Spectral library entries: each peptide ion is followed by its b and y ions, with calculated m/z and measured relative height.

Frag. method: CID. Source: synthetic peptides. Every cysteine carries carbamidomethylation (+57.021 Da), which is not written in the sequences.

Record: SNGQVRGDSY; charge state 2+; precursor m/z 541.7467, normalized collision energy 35
182.081, 54 (y1)
202.082, 33 (b2)
259.104, 13 (b3)
269.113, 72 (y2)
384.140, 5 (y3)
387.162, 15 (b4)
407.694, 3 (b8²⁺)
412.698, 2 (y7²⁺)
441.162, 46 (y4)
451.210, 100 (b9²⁺)
486.231, 25 (b5)
498.231, 13 (y9²⁺)
597.263, 87 (y5)
642.332, 36 (b6)
696.331, 56 (y6)
699.353, 8 (b7)
814.380, 89 (b8)
824.390, 15 (y7)
881.411, 77 (y8)
901.412, 57 (b9)

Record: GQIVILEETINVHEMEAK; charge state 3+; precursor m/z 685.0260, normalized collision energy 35
299.171, 8 (b3)
398.240, 5 (b4)
479.227, 4 (y8²⁺)
511.324, 5 (b5)
535.769, 8 (y9²⁺)
586.292, 3 (y10²⁺)
607.276, 3 (y5)
624.408, 6 (b6)
650.814, 11 (y11²⁺)
715.335, 22 (y12²⁺)
753.451, 3 (b7)
771.877, 37 (y13²⁺)
828.419, 53 (y14²⁺)
877.953, 100 (y15²⁺)
882.493, 1 (b8)
918.464, 2 (b16²⁺)
934.495, 100 (y16²⁺)
983.541, 2 (b9)
1070.530, 2 (y9)

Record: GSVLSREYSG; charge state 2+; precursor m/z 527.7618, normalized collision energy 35
163.071, 15 (y2)
244.129, 16 (b3)
300.677, 2 (b6²⁺)
326.135, 11 (y3)
357.213, 18 (b4)
406.201, 13 (y7²⁺)
444.245, 9 (b5)
446.730, 26 (b8²⁺)
455.177, 16 (y4)
455.735, 38 (y8²⁺)
490.246, 100 (b9²⁺)
499.251, 12 (y9²⁺)
600.346, 12 (b6)
611.278, 23 (y5)
698.310, 99 (y6)
729.389, 23 (b7)
811.394, 53 (y7)
892.452, 91 (b8)
910.463, 5 (y8)

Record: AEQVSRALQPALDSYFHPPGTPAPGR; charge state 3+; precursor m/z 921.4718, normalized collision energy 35
329.146, 3 (b3)
371.696, 3 (b7²⁺)
376.706, 1 (y8²⁺)
425.233, 18 (y9²⁺)
493.762, 5 (y10²⁺)
497.283, 6 (y5)
515.246, 1 (b5)
540.793, 1 (b10²⁺)
567.296, 3 (y11²⁺)
576.312, 2 (b11²⁺)
598.331, 2 (y6)
632.854, 2 (b12²⁺)
655.352, 6 (y7)
671.347, 3 (b6)
692.344, 18 (y13²⁺)
733.884, 1 (b14²⁺)
742.384, 3 (b7)
749.857, 3 (y14²⁺)
752.405, 16 (y8)
806.399, 5 (y15²⁺)
815.415, 5 (b15²⁺)
841.918, 4 (y16²⁺)
849.458, 100 (y9)
855.468, 17 (b8)
888.949, 10 (b16²⁺)
890.444, 17 (y17²⁺)
957.479, 33 (b17²⁺)
983.527, 28 (b9)
986.517, 12 (y10)
1006.005, 2 (b18²⁺)
1011.016, 2 (y19²⁺)
1046.534, 2 (y20²⁺)
1054.532, 3 (b19²⁺)
1080.580, 2 (b10)
1083.042, 1 (b20²⁺)
1124.585, 3 (y21²⁺)
1133.585, 9 (y11)
1151.617, 3 (b11)
1182.093, 6 (b22²⁺)
1217.611, 1 (b23²⁺)
1264.701, 2 (b12)
1266.138, 4 (b24²⁺)
1281.664, 4 (y24²⁺)
1294.648, 3 (b25²⁺)
1296.648, 2 (y12)
1379.728, 11 (b13)
1383.680, 2 (y13)
1466.760, 2 (b14)
1498.707, 1 (y14)
1629.823, 2 (b15)
1776.891, 5 (b16)
1779.881, 2 (y17)
1913.950, 3 (b17)

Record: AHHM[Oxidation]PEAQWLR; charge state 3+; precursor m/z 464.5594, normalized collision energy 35
175.119, 12 (y1)
209.103, 10 (b2)
237.645, 2 (y3²⁺)
247.102, 5 (b4²⁺)
288.203, 15 (y2)
295.629, 4 (b5²⁺)
301.674, 6 (y4²⁺)
337.193, 7 (y5²⁺)
346.162, 48 (b3)
360.150, 100 (b6²⁺)
395.669, 54 (b7²⁺)
401.714, 6 (y6²⁺)
450.240, 90 (y7²⁺)
459.698, 34 (b8²⁺)
474.282, 55 (y3)
493.198, 27 (b4)
523.758, 15 (y8²⁺)
552.738, 17 (b9²⁺)
590.250, 2 (b5)
592.287, 25 (y9²⁺)
602.341, 45 (y4)
609.280, 9 (b10²⁺)
660.817, 3 (y10²⁺)
673.378, 71 (y5)
719.293, 7 (b6)
790.330, 6 (b7)
802.421, 2 (y6)
899.473, 5 (y7)
918.389, 3 (b8)

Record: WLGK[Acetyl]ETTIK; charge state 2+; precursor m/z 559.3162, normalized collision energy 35
260.197, 2 (y2)
300.171, 17 (b2)
357.192, 1 (b3)
361.245, 3 (y3)
409.735, 1 (y7²⁺)
462.292, 7 (y4)
466.277, 1 (y8²⁺)
527.298, 4 (b4)
591.335, 7 (y5)
656.340, 2 (b5)
761.440, 3 (y6)
818.462, 100 (y7)
858.436, 1 (b7)
931.546, 8 (y8)
971.520, 3 (b8)

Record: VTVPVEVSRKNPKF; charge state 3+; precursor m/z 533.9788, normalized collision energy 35
166.086, 2 (y1)
201.123, 6 (b2)
496.313, 1 (b5)
505.277, 2 (y4)
602.346, 2 (y10²⁺)
650.872, 100 (y11²⁺)
653.878, 14 (b12²⁺)
700.406, 98 (y12²⁺)
717.925, 22 (b13²⁺)
750.930, 25 (y13²⁺)
811.456, 1 (b8)

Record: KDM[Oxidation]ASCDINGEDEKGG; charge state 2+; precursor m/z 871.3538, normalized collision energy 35
261.156, 11 (y3)
390.198, 49 (y4)
391.165, 14 (b3)
462.202, 17 (b4)
469.191, 4 (b8²⁺)
505.225, 36 (y5)
517.225, 2 (y10²⁺)
549.234, 9 (b5)
554.724, 4 (b10²⁺)
619.245, 2 (b11²⁺)
640.757, 7 (y12²⁺)
676.275, 4 (y13²⁺)
676.758, 14 (b12²⁺)
691.289, 64 (y7)
709.264, 17 (b6)
741.280, 31 (b13²⁺)
749.793, 2 (y14²⁺)
805.332, 98 (y8)
807.306, 86 (y15²⁺)
824.291, 89 (b7)
833.838, 48 (b15²⁺)
918.416, 90 (y9)
937.375, 67 (b8)
1033.443, 20 (y10)
1051.418, 46 (b9)
1108.440, 9 (b10)
1193.474, 30 (y11)
1237.482, 53 (b11)
1280.506, 28 (y12)
1351.543, 25 (y13)
1352.509, 100 (b12)
1481.552, 68 (b13)
1498.578, 21 (y14)
1613.605, 17 (y15)

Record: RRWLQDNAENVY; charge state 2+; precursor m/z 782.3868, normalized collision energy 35
281.150, 2 (y2)
313.210, 5 (b2)
395.193, 4 (y3)
428.233, 93 (b6²⁺)
485.254, 10 (b7²⁺)
499.289, 3 (b3)
520.773, 7 (b8²⁺)
524.235, 2 (y4)
585.294, 77 (b9²⁺)
595.272, 11 (y5)
612.373, 5 (b4)
642.316, 49 (b10²⁺)
691.850, 50 (b11²⁺)
709.315, 13 (y6)
740.431, 12 (b5)
855.458, 100 (b6)
952.401, 4 (y8)
969.501, 1 (b7)
1169.581, 1 (b9)
1251.564, 3 (y10)
1407.665, 1 (y11)

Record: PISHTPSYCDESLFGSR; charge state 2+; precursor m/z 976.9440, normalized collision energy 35
319.172, 1 (y3)
435.235, 4 (b4)
455.717, 4 (y8²⁺)
466.241, 3 (y4)
522.234, 5 (b9²⁺)
536.283, 14 (b5)
666.357, 8 (y6)
709.306, 2 (y12²⁺)
759.830, 5 (y13²⁺)
795.400, 19 (y7)
828.360, 12 (y14²⁺)
846.372, 2 (b15²⁺)
871.876, 25 (y15²⁺)
883.431, 2 (b8)
910.427, 6 (y8)
928.418, 2 (y16²⁺)
1043.462, 1 (b9)
1070.457, 7 (y9)
1158.488, 9 (b10)
1233.521, 3 (y10)
1287.531, 3 (b11)
1320.552, 3 (y11)
1417.605, 100 (y12)
1487.647, 2 (b13)
1518.653, 16 (y13)
1634.716, 2 (b14)
1742.744, 1 (y15)

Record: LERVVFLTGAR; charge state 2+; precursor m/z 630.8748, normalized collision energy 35
243.134, 4 (b2)
246.156, 2 (y2)
259.158, 1 (y5²⁺)
303.178, 4 (y3)
382.227, 7 (y7²⁺)
399.235, 15 (b3)
404.225, 7 (y4)
479.790, 2 (b8²⁺)
498.303, 3 (b4)
508.300, 2 (b9²⁺)
509.811, 100 (y9²⁺)
517.309, 10 (y5)
543.819, 1 (b10²⁺)
574.333, 8 (y10²⁺)
597.372, 11 (b5)
664.378, 24 (y6)
744.440, 8 (b6)
763.446, 33 (y7)
857.524, 15 (b7)
862.515, 40 (y8)
958.572, 11 (b8)
1015.594, 7 (b9)
1086.631, 18 (b10)

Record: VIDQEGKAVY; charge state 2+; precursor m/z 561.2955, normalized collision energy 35
182.081, 33 (y1)
213.160, 8 (b2)
281.150, 12 (y2)
328.187, 4 (b3)
352.187, 2 (y3)
385.706, 3 (b7²⁺)
397.706, 1 (y7²⁺)
421.224, 28 (b8²⁺)
455.219, 3 (y8²⁺)
470.759, 51 (b9²⁺)
480.282, 4 (y4)
511.761, 3 (y9²⁺)
537.303, 18 (y5)
585.288, 8 (b5)
642.309, 1 (b6)
666.346, 5 (y6)
770.404, 8 (b7)
794.404, 4 (y7)
841.441, 49 (b8)
909.431, 31 (y8)
940.510, 100 (b9)

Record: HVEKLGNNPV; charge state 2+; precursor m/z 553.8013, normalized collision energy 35
215.139, 55 (y2)
237.135, 33 (b2)
304.182, 4 (b5²⁺)
329.182, 6 (y3)
332.692, 2 (b6²⁺)
366.177, 4 (b3)
389.714, 14 (b7²⁺)
443.225, 6 (y4)
446.735, 10 (b8²⁺)
485.272, 20 (y9²⁺)
494.272, 14 (b4)
495.262, 63 (b9²⁺)
500.246, 35 (y5)
607.356, 10 (b5)
613.330, 8 (y6)
664.378, 4 (b6)
741.425, 14 (y7)
778.421, 10 (b7)
870.468, 100 (y8)
892.464, 39 (b8)
969.536, 24 (y9)
989.516, 4 (b9)

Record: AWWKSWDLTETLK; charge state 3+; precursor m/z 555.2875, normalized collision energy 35
258.124, 22 (b2)
296.171, 1 (y5²⁺)
352.713, 3 (y6²⁺)
361.245, 1 (y3)
410.227, 1 (y7²⁺)
423.208, 2 (b6²⁺)
444.203, 2 (b3)
480.722, 6 (b7²⁺)
490.287, 4 (y4)
537.264, 8 (b8²⁺)
546.782, 2 (y9²⁺)
587.788, 2 (b9²⁺)
591.335, 13 (y5)
610.830, 7 (y10²⁺)
702.833, 4 (b11²⁺)
703.869, 100 (y11²⁺)
704.419, 79 (y6)
796.909, 5 (y12²⁺)
819.446, 3 (y7)
960.436, 3 (b7)
1092.557, 2 (y9)